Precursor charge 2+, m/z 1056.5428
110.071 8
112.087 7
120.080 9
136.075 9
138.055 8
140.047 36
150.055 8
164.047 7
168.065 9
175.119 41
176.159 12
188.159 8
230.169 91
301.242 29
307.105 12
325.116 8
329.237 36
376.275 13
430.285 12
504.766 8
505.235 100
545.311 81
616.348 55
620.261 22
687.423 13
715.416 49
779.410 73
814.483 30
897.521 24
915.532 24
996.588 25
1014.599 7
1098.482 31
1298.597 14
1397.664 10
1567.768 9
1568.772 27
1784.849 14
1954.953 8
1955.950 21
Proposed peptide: [+229.1629]-VTDAVVTVPAYFN[+0.9840]DSQR (confidence 95%)
Modified residues: a TMT 6/10/11-plex tag on the N-terminus and deamidation on N13; Chemical formula: C91[13C]4H147N22[15N]O31; Precursor mass error: -1.3 ppm; Intensity explained: 72%; Backbone bonds with an ion: 11 of 16; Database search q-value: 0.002
Assigned peaks:
* 112.087 = Imm-R-NH3
* 120.080 = Imm-F
* 136.075 = Imm-Y
* 175.119 = y1
* 230.169 = intact tag
* 301.242 = a1
* 329.237 = b1
* 430.285 = b2
* 505.235 = y4
* 545.311 = b3
* 616.348 = b4
* 620.261 = y5
* 687.423 = a5
* 715.416 = b5
* 814.483 = b6
* 897.521 = b7-H2O
* 915.532 = b7
* 996.588 = b8-H2O
* 1014.599 = b8
* 1098.482 = y9
* 1298.597 = y11
* 1397.664 = y12
* 1567.768 = y14

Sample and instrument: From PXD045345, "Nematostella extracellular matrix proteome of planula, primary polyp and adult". The analysed material came from Nematostella vectensis. Conditions of this sample: material: decellularized mesoglea (extracellular matrix). Digested with trypsin. MS instrument: Q Exactive.